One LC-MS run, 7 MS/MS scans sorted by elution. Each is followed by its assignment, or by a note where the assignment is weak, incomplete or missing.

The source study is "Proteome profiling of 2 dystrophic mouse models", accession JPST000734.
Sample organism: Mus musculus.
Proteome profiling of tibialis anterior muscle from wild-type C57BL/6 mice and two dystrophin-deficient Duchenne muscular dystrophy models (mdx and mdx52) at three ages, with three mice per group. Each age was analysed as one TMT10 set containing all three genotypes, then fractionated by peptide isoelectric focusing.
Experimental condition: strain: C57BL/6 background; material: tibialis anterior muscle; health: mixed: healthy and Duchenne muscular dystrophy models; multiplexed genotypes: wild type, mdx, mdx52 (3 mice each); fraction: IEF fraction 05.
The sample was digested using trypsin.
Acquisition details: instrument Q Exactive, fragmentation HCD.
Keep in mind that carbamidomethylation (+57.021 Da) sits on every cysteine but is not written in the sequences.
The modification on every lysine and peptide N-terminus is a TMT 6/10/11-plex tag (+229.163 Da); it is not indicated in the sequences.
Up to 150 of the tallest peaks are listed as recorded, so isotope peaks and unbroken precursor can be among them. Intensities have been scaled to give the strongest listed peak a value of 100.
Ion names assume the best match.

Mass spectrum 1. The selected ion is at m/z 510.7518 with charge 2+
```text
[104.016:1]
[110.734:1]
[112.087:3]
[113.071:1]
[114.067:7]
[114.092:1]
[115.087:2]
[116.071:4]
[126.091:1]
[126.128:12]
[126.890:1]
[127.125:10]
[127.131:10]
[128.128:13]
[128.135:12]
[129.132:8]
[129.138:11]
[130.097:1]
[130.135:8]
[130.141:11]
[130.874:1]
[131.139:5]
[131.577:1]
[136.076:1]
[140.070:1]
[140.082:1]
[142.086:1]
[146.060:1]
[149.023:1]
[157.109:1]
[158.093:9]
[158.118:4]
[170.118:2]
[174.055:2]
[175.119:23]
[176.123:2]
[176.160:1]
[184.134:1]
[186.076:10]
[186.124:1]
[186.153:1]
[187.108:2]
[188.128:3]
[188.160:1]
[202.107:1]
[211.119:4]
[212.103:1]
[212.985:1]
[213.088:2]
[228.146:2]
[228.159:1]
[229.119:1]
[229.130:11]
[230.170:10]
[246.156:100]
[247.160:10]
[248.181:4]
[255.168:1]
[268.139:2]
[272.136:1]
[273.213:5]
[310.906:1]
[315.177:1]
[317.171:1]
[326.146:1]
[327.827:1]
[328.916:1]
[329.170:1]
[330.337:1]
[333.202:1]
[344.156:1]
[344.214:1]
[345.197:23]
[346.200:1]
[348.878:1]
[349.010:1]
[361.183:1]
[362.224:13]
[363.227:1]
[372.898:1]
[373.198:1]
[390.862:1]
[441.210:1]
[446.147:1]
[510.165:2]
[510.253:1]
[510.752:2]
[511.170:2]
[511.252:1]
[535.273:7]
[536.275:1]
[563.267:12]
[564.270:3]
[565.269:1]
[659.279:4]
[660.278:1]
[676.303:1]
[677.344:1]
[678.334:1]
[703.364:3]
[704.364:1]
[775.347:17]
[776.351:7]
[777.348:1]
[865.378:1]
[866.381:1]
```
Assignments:
* 175.119 = y_1 +R
* 246.156 = y_2 +A
* 676.303 = y_6
* 345.197 = b_1 +D
* 775.347 = b_5
* 157.109 = y_1-H2O
* 158.093 = y_1-NH3
* 228.146 = y_2-H2O
* 229.130 = y_2-NH3
* 315.177 = y_3-H2O
* 659.279 = y_6-NH3
* 510.752 = precursor++
* 112.087 = immonium R-NH3
* 230.170 = whole tag
* 126.128 = reporter ion
* 127.125 = reporter ion
* 127.131 = reporter ion
* 128.128 = reporter ion
* 128.135 = reporter ion
* 129.132 = reporter ion
* 129.138 = reporter ion
* 130.135 = reporter ion
* 130.141 = reporter ion
* 131.139 = reporter ion
* 176.123 = y_1 isotope
* 247.160 = y_2 isotope
* 346.200 = b_1 isotope
* 511.252 = precursor++ isotope
* 660.278 = y_6-NH3 isotope
* 776.351 = b_5 isotope
* 777.348 = b_5 2nd isotope
Hits: {"DVM(+15.99)D(-18.01)SAR": "medium, 70%", "DVM(+15.99)S(-18.01)DAR": "very low, 10%"}
Precursor neutral mass: 1019.489 Da

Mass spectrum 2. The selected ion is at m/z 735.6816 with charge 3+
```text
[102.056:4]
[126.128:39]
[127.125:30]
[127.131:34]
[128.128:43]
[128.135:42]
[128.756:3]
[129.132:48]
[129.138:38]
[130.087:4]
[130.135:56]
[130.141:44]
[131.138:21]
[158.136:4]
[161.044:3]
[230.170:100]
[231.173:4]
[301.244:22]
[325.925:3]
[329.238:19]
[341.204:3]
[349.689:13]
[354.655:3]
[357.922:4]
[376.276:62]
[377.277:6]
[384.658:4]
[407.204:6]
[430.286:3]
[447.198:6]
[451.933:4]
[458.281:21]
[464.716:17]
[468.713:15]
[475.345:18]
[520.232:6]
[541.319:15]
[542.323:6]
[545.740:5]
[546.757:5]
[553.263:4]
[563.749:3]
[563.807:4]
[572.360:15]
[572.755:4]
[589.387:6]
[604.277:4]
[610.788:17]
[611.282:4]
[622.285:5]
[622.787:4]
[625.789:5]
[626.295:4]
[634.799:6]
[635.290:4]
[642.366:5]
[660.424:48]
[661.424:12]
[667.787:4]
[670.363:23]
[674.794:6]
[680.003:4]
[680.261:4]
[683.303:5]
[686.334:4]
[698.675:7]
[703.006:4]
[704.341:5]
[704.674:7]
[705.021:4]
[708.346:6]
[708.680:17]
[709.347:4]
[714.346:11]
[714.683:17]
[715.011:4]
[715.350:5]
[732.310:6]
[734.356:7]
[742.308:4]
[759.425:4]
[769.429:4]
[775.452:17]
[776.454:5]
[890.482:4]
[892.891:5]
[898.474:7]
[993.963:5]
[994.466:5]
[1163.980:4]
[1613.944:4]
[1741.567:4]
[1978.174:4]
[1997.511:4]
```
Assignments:
* 376.276 = y_1 +K
* 475.345 = y_2 +V
* 589.387 = y_3 +N
* 660.424 = y_4 +A
* 775.452 = y_5 +D
* 464.716 = y_6++ +D(+37.95)
* 572.755 = y_8++ +SE
* 622.285 = y_9++ +V
* 329.238 = b_1 +V
* 458.281 = b_2 +E
* 572.360 = y_3-NH3
* 520.232 = y_7-H2O++
* 563.749 = y_8-H2O++
* 541.319 = b_3-CH4SO
* 670.363 = b_4-CH4SO
* 769.429 = b_5-CH4SO
* 898.474 = b_6-CH4SO
* 301.244 = a_1
* 430.286 = a_2
* 714.346 = precursor-CH4SO+++
* 102.056 = immonium E
* 230.170 = whole tag
* 126.128 = reporter ion
* 127.125 = reporter ion
* 127.131 = reporter ion
* 128.128 = reporter ion
* 128.135 = reporter ion
* 129.132 = reporter ion
* 129.138 = reporter ion
* 130.135 = reporter ion
* 130.141 = reporter ion
* 131.138 = reporter ion
* 231.173 = whole tag isotope
* 377.277 = y_1 isotope
* 542.323 = b_3-CH4SO isotope
* 622.787 = y_9++ isotope
* 661.424 = y_4 isotope
* 714.683 = precursor-CH4SO+++ isotope
* 715.011 = precursor-CH4SO+++ 2nd isotope
* 715.350 = precursor-CH4SO+++ 3rd isotope
* 776.454 = y_5 isotope
Hits: {"VEM(+15.99)EVEVSEDDANVK + a calcium ion in place of two protons (+37.947 Da) (site open)": "fairly high, 90%"}
Protein match: Myosin-binding protein C, slow-type (Mybpc1, A0A571BEN1); Protein positions: 346-360; Precursor neutral mass: 2204.023 Da

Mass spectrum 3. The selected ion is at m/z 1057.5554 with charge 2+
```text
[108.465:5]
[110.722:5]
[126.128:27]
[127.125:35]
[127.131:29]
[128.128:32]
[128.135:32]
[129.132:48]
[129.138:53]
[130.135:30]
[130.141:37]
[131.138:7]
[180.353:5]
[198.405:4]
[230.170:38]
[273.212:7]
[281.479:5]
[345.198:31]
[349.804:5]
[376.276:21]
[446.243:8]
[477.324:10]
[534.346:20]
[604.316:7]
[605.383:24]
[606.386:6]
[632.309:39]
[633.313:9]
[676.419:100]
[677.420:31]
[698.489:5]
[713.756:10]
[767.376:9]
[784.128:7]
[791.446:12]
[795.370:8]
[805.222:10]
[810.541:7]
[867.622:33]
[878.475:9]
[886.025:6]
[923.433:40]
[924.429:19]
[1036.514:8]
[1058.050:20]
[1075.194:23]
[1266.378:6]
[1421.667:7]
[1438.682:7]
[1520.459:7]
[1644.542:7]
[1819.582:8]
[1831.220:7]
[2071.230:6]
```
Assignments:
* 376.276 = y_1 +K
* 477.324 = y_2 +T
* 534.346 = y_3 +G
* 605.383 = y_4 +A
* 676.419 = y_5 +A
* 791.446 = y_6 +N(+0.98)
* 878.475 = y_7 +S
* 345.198 = b_1 +D
* 446.243 = b_2 +T
* 632.309 = b_4 +GE
* 795.370 = b_5 +Y
* 923.433 = b_6 +Q
* 1036.514 = b_7 +L
* 1438.682 = b_11
* 1421.667 = b_11-NH3
* 604.316 = a_4
* 767.376 = a_5
* 230.170 = whole tag
* 126.128 = reporter ion
* 127.125 = reporter ion
* 127.131 = reporter ion
* 128.128 = reporter ion
* 128.135 = reporter ion
* 129.132 = reporter ion
* 129.138 = reporter ion
* 130.135 = reporter ion
* 130.141 = reporter ion
* 131.138 = reporter ion
* 606.386 = y_4 isotope
* 633.313 = b_4 isotope
* 677.420 = y_5 isotope
* 924.429 = b_6 isotope
Hits: {"DTGEYQLTVSN(+0.98)AAGTK": "high, 99%"}
Modified residues: deamidation on N11; Protein match: Titin (Ttn, A2ASS6); Protein positions: 19366-19381; Precursor neutral mass: 2113.096 Da; Residues the ladder does not order: G3-E4, T8-V9

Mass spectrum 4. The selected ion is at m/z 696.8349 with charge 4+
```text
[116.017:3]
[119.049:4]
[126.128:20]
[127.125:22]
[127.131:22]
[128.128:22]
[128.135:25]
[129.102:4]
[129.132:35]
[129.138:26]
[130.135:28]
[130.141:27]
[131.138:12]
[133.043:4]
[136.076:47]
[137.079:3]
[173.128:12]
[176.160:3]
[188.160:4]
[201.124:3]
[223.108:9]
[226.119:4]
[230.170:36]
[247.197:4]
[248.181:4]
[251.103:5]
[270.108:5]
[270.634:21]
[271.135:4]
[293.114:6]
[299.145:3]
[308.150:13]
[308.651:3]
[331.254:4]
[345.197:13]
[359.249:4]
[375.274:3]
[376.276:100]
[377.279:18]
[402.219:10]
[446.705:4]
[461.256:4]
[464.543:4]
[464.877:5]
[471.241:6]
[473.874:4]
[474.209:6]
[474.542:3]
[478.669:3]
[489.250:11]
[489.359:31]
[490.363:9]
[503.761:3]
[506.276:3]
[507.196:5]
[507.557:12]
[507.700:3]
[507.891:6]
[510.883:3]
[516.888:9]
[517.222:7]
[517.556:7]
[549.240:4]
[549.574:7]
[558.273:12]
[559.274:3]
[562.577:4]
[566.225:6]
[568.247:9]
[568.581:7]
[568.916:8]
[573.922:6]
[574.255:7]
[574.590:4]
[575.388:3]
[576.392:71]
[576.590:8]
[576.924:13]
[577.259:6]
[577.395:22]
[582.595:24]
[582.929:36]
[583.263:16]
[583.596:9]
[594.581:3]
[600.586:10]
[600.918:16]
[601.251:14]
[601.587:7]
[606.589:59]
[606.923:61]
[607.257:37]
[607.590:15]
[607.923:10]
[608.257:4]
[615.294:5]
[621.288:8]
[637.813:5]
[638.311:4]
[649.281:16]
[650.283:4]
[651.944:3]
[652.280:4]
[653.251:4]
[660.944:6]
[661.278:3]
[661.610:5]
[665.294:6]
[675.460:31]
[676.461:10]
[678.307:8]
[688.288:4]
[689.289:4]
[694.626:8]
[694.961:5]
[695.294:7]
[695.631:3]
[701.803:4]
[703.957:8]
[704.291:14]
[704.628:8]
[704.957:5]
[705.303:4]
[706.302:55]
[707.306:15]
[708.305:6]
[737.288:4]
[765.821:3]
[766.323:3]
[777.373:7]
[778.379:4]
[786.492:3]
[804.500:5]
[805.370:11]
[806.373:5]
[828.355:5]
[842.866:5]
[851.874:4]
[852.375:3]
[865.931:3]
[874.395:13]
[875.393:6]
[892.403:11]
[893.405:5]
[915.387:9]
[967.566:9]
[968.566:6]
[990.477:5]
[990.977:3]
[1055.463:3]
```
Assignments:
* 376.276 = y_1 +K
* 489.359 = y_2 +I
* 576.392 = y_3 +S
* 675.460 = y_4 +V
* 804.500 = y_5 +E
* 967.566 = y_6 +Y
* 990.477 = y_15++
* 345.197 = b_1 +D
* 402.219 = b_2 +G
* 489.250 = b_3 +S
* 649.281 = b_4 +C
* 706.302 = b_5 +G
* 805.370 = b_6 +V
* 892.403 = b_7 +S
* 1055.463 = b_8 +Y
* 359.249 = y_1-NH3
* 786.492 = y_5-H2O
* 471.241 = b_3-H2O
* 688.288 = b_5-H2O
* 874.395 = b_7-H2O
* 461.256 = a_3
* 621.288 = a_4
* 678.307 = a_5
* 777.373 = a_6
* 173.128 = internal SI-CO
* 201.124 = internal SI
* 223.108 = internal SY-CO
* 251.103 = internal SY
* 270.108 = internal PGD
* 293.114 = internal YE
* 661.278 = internal PGDYEV
* 133.043 = immonium C(cam)
* 136.076 = immonium Y
* 230.170 = whole tag
* 126.128 = reporter ion
* 127.125 = reporter ion
* 127.131 = reporter ion
* 128.128 = reporter ion
* 128.135 = reporter ion
* 129.132 = reporter ion
* 129.138 = reporter ion
* 130.135 = reporter ion
* 130.141 = reporter ion
* 131.138 = reporter ion
* 137.079 = immonium Y isotope
* 377.279 = y_1 isotope
* 490.363 = y_2 isotope
* 650.283 = b_4 isotope
* 676.461 = y_4 isotope
* 707.306 = b_5 isotope
* 708.305 = b_5 2nd isotope
* 778.379 = a_6 isotope
* 806.373 = b_6 isotope
* 875.393 = b_7-H2O isotope
* 893.405 = b_7 isotope
* 968.566 = y_6 isotope
* 990.977 = y_15++ isotope
Hits: {"DGSCGVSYVVQEPGDYEVSIK + a calcium ion in place of two protons (+37.947 Da) (site open)": "fairly high, 90%"}
Protein match: Filamin-C (Flnc, Q8VHX6); Protein positions: 2367-2387; Precursor neutral mass: 2783.310 Da

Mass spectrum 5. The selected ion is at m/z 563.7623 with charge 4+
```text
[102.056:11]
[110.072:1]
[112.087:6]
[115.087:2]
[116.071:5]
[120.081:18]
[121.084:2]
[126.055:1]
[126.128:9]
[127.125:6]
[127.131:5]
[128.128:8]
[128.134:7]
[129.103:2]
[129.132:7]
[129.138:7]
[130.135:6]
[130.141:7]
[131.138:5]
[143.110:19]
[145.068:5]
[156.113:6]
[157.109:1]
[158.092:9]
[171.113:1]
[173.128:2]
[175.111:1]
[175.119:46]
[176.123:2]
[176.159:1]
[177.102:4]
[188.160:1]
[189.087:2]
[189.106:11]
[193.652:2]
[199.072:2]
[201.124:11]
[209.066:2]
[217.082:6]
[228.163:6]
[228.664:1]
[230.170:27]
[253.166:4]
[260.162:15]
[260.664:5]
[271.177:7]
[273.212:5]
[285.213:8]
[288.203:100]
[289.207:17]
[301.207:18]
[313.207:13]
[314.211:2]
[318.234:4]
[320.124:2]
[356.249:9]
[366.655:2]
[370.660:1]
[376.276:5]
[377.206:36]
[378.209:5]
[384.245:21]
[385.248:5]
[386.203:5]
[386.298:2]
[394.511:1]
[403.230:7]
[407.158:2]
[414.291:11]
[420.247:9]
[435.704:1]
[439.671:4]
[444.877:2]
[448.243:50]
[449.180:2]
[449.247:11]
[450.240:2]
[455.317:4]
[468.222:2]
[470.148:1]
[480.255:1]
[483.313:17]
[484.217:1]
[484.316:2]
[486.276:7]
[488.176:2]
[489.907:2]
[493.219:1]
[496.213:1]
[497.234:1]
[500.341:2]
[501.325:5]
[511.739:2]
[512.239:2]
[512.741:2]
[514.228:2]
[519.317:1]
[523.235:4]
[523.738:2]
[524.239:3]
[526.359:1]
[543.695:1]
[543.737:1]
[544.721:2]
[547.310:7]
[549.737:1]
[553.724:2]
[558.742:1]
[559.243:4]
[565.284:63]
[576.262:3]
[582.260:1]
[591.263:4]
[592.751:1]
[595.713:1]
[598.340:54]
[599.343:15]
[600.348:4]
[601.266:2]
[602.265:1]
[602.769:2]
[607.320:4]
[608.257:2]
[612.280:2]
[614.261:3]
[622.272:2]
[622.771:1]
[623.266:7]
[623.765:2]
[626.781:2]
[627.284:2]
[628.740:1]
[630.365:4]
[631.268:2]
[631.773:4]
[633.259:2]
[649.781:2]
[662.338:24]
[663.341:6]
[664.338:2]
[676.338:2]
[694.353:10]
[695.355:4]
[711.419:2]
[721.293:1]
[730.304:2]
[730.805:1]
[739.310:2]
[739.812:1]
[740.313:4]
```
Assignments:
* 175.119 = y_1 +R
* 288.203 = y_2 +I
* 403.230 = y_3 +D
* 607.320 = y_5 +GF
* 694.353 = y_6 +S
* 523.235 = y_9++ +AIE(+37.95)
* 631.268 = y_11++ +SE
* 739.310 = y_13++ +SE
* 377.206 = b_1 +M(+15.99)
* 448.243 = b_2 +A
* 547.310 = b_3 +V
* 662.338 = b_4 +D
* 157.109 = y_1-H2O
* 158.092 = y_1-NH3
* 271.177 = y_2-NH3
* 386.203 = y_3-NH3
* 676.338 = y_6-H2O
* 514.228 = y_9-H2O++
* 622.272 = y_11-H2O++
* 730.304 = y_13-H2O++
* 384.245 = b_2-CH4SO
* 483.313 = b_3-CH4SO
* 598.340 = b_4-CH4SO
* 711.419 = b_5-CH4SO
* 420.247 = a_2
* 519.317 = a_3
* 171.113 = internal AV
* 173.128 = internal IS-CO
* 189.087 = internal SE-CO
* 199.072 = internal SE-H2O
* 201.124 = internal IS
* 217.082 = internal SE
* 320.124 = internal GFD
* 407.158 = internal SGFD
* 102.056 = immonium E
* 112.087 = immonium R-NH3
* 120.081 = immonium F
* 230.170 = whole tag
* 126.128 = reporter ion
* 127.125 = reporter ion
* 127.131 = reporter ion
* 128.128 = reporter ion
* 128.134 = reporter ion
* 129.132 = reporter ion
* 129.138 = reporter ion
* 130.135 = reporter ion
* 130.141 = reporter ion
* 131.138 = reporter ion
* 121.084 = immonium F isotope
* 176.123 = y_1 isotope
* 289.207 = y_2 isotope
* 378.209 = b_1 isotope
* 385.248 = b_2-CH4SO isotope
* 449.247 = b_2 isotope
* 484.316 = b_3-CH4SO isotope
* 523.738 = y_9++ isotope
* 599.343 = b_4-CH4SO isotope
* 600.348 = b_4-CH4SO 2nd isotope
* 622.771 = y_11-H2O++ isotope
* 663.341 = b_4 isotope
* 695.355 = y_6 isotope
* 730.805 = y_13-H2O++ isotope
* 739.812 = y_13++ isotope
Hits: {"M(+15.99)AVDISESEAIESGFDIR, carrying a calcium ion in place of two protons (+37.947 Da) at an undetermined site": "fairly high, 90%"}
Protein match: Titin (Ttn, A2ASS6); Protein positions: 1281-1298; Precursor neutral mass: 2251.020 Da

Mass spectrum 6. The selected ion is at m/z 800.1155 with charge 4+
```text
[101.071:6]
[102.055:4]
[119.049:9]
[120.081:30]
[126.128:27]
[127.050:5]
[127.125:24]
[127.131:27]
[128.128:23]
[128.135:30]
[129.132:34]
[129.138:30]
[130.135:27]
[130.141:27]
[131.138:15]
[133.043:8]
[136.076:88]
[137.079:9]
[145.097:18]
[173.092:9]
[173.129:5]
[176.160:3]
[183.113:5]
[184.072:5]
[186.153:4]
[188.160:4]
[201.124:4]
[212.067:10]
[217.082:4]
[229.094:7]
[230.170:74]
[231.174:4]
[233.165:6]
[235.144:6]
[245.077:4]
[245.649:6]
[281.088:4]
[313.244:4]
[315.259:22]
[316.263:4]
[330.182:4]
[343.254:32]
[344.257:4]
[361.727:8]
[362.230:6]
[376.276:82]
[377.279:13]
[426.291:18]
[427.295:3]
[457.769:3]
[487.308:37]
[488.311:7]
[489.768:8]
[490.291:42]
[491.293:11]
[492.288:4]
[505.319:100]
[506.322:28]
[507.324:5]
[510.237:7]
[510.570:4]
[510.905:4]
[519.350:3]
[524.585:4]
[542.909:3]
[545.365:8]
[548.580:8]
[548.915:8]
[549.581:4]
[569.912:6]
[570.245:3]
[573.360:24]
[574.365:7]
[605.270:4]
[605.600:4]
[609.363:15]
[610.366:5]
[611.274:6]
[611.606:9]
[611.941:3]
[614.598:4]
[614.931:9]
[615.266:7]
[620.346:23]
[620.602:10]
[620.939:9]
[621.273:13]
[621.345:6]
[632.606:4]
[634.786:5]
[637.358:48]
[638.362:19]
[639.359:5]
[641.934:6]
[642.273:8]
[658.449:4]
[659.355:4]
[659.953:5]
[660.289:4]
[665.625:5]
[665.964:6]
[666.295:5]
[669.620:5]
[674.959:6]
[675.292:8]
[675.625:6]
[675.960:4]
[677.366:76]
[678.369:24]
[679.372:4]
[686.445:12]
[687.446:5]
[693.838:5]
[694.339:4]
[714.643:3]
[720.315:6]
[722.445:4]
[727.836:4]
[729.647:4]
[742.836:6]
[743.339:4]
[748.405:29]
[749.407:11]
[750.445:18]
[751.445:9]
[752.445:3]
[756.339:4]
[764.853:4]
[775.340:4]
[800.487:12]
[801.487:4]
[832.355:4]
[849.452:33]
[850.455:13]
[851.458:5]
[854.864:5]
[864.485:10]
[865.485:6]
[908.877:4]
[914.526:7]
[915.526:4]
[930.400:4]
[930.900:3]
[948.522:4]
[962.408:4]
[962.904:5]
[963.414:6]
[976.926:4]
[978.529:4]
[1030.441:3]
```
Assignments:
* 376.276 = y_1 +K
* 505.319 = y_2 +E
* 620.346 = y_3 +D
* 677.366 = y_4 +G
* 748.405 = y_5 +A
* 849.452 = y_6 +T
* 948.522 = y_7 +V
* 1030.441 = y_16++
* 343.254 = b_1 +I
* 490.291 = b_2 +M(+15.99)
* 637.358 = b_3 +F
* 750.445 = b_4 +I
* 864.485 = b_5 +N
* 978.529 = b_6 +N
* 487.308 = y_2-H2O
* 659.355 = y_4-H2O
* 330.182 = y_4-H2O++
* 693.838 = y_10-NH3++
* 426.291 = b_2-CH4SO
* 573.360 = b_3-CH4SO
* 686.445 = b_4-CH4SO
* 800.487 = b_5-CH4SO
* 914.526 = b_6-CH4SO
* 315.259 = a_1
* 609.363 = a_3
* 722.445 = a_4
* 145.097 = internal TA-CO
* 173.092 = internal TA
* 173.129 = internal SL-CO
* 183.113 = internal SL-H2O
* 201.124 = internal SL
* 217.082 = internal TD
* 229.094 = internal NN
* 245.077 = internal DE
* 102.055 = immonium E
* 120.081 = immonium F
* 133.043 = immonium C(cam)
* 136.076 = immonium Y
* 230.170 = whole tag
* 126.128 = reporter ion
* 127.125 = reporter ion
* 127.131 = reporter ion
* 128.128 = reporter ion
* 128.135 = reporter ion
* 129.132 = reporter ion
* 129.138 = reporter ion
* 130.135 = reporter ion
* 130.141 = reporter ion
* 131.138 = reporter ion
* 137.079 = immonium Y isotope
* 231.174 = whole tag isotope
* 316.263 = a_1 isotope
* 344.257 = b_1 isotope
* 377.279 = y_1 isotope
* 427.295 = b_2-CH4SO isotope
* 488.311 = y_2-H2O isotope
* 491.293 = b_2 isotope
* 506.322 = y_2 isotope
* 507.324 = y_2 2nd isotope
* 574.365 = b_3-CH4SO isotope
* 610.366 = a_3 isotope
* 638.362 = b_3 isotope
* 678.369 = y_4 isotope
* 679.372 = y_4 2nd isotope
* 687.446 = b_4-CH4SO isotope
* 694.339 = y_10-NH3++ isotope
* 749.407 = y_5 isotope
* 751.445 = b_4 isotope
* 752.445 = b_4 2nd isotope
* 801.487 = b_5-CH4SO isotope
* 850.455 = y_6 isotope
* 851.458 = y_6 2nd isotope
* 865.485 = b_5 isotope
* 915.526 = b_6-CH4SO isotope
Hits: {"IM(+15.99)FINNCSLTDDSEYYVTAGDEK and a calcium ion in place of two protons (+37.947 Da), position not fixed by the fragments": "fairly high, 90%"}
Protein match: Myosin-binding protein C, slow-type (Mybpc1, A0A571BEN1); Protein positions: 295-317; Precursor neutral mass: 3196.433 Da

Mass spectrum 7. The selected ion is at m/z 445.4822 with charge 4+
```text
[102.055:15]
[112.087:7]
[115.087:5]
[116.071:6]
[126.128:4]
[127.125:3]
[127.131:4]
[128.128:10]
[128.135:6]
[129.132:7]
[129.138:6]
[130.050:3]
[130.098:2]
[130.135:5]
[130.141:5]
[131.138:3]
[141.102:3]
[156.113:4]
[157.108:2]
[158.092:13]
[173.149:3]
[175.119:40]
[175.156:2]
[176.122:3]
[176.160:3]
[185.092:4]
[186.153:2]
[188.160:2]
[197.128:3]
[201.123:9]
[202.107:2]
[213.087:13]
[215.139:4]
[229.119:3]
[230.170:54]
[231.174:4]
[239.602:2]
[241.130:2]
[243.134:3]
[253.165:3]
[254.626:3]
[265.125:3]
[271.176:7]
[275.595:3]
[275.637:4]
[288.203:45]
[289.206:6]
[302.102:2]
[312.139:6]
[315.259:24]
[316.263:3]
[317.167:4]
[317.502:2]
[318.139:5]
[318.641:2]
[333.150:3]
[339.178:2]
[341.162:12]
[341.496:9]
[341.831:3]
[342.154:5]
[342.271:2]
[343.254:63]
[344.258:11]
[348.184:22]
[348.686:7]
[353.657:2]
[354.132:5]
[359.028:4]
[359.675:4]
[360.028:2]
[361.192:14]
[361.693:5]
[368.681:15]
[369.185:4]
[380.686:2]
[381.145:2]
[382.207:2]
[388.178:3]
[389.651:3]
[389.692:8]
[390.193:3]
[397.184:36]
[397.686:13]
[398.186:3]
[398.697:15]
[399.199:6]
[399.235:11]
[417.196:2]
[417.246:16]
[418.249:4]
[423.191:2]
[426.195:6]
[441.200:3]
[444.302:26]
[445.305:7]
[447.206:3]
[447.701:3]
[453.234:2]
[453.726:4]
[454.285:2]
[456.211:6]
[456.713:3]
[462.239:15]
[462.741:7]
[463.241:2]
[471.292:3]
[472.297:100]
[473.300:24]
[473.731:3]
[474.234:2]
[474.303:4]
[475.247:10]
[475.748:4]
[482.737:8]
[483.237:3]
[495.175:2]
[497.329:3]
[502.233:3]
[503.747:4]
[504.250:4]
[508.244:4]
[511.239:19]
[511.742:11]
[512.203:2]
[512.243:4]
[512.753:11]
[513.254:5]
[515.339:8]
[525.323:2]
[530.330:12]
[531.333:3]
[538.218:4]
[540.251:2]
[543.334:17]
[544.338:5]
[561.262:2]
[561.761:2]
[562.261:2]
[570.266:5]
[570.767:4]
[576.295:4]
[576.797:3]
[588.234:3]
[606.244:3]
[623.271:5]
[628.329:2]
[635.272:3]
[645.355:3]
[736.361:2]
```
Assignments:
* 175.119 = y_1 +R
* 288.203 = y_2 +L
* 417.246 = y_3 +E
* 530.330 = y_4 +L
* 645.355 = y_5 +D
* 456.211 = y_7++ +D(+37.95)L
* 512.753 = y_8++ +I
* 570.266 = y_9++ +D
* 343.254 = b_1 +L
* 472.297 = b_2 +E
* 543.334 = b_3 +A
* 157.108 = y_1-H2O
* 158.092 = y_1-NH3
* 271.176 = y_2-NH3
* 399.235 = y_3-H2O
* 628.329 = y_5-NH3
* 447.206 = y_7-H2O++
* 447.701 = y_7-NH3++
* 503.747 = y_8-H2O++
* 561.262 = y_9-H2O++
* 454.285 = b_2-H2O
* 525.323 = b_3-H2O
* 315.259 = a_1
* 515.339 = a_3
* 185.092 = internal PD-CO
* 201.123 = internal DI-CO
* 213.087 = internal PD
* 215.139 = internal LE-CO
* 229.119 = internal DI
* 243.134 = internal LE
* 495.175 = internal DID(+37.95)L
* 102.055 = immonium E
* 112.087 = immonium R-NH3
* 230.170 = whole tag
* 126.128 = reporter ion
* 127.125 = reporter ion
* 127.131 = reporter ion
* 128.128 = reporter ion
* 128.135 = reporter ion
* 129.132 = reporter ion
* 129.138 = reporter ion
* 130.135 = reporter ion
* 130.141 = reporter ion
* 131.138 = reporter ion
* 176.122 = y_1 isotope
* 231.174 = whole tag isotope
* 289.206 = y_2 isotope
* 316.263 = a_1 isotope
* 344.258 = b_1 isotope
* 418.249 = y_3 isotope
* 456.713 = y_7++ isotope
* 473.300 = b_2 isotope
* 474.303 = b_2 2nd isotope
* 504.250 = y_8-H2O++ isotope
* 513.254 = y_8++ isotope
* 531.333 = y_4 isotope
* 544.338 = b_3 isotope
* 561.761 = y_9-H2O++ isotope
* 562.261 = y_9-H2O++ 2nd isotope
* 570.767 = y_9++ isotope
Hits: {"LEAPDIDLDLELR, carrying a calcium ion in place of two protons (+37.947 Da) at an undetermined site": "fairly high, 90%"}
Precursor neutral mass: 1777.900 Da